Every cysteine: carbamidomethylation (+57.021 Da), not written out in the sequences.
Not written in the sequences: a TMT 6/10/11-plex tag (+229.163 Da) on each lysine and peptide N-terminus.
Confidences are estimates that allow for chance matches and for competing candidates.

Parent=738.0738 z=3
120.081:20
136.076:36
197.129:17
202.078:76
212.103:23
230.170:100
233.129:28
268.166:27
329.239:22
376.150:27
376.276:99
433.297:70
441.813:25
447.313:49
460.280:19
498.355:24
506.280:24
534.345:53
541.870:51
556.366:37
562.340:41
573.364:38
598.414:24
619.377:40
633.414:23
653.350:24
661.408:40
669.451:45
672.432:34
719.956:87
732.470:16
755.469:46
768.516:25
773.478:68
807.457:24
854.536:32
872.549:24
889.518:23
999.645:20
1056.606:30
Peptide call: VMLVTVPYDGTSTWGK
Confidence: 0.99
PTMs: only the fixed ones
Formula: C96[13C]8H164N20[15N]2O28S
Matched intensity: 44%
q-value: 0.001
Order not shown by the fragments: P7-T11, S12-T13
Peak assignments:
- 136.076: imm(Y)
- 230.170: tag ion
- 329.239: b1
- 376.150: internal PYD
- 376.276: y1
- 433.297: y2
- 460.280: b2
- 573.364: b3
- 619.377: y3
- 672.432: b4
- 755.469: b5-H2O
- 773.478: b5
- 807.457: y5
- 854.536: b6-H2O
- 872.549: b6
Likely co-fragmented peptide: VLNIVCGAPNVEAGQTVPVAVVGTK [z=4] - y3 534.345, b3 556.366, y4 633.414, b4 669.451, b5 768.516, y8 999.645, b8 1056.606

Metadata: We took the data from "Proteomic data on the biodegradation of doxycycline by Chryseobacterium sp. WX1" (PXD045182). Source organism: Chryseobacterium sp. P567. Experimental condition: strain: WX1; material: cells; time: 24 h; medium: doxycycline degradation medium. The sample was digested using trypsin. The mass spectrometer used was Orbitrap Exploris 480, with HCD as the fragmentation method.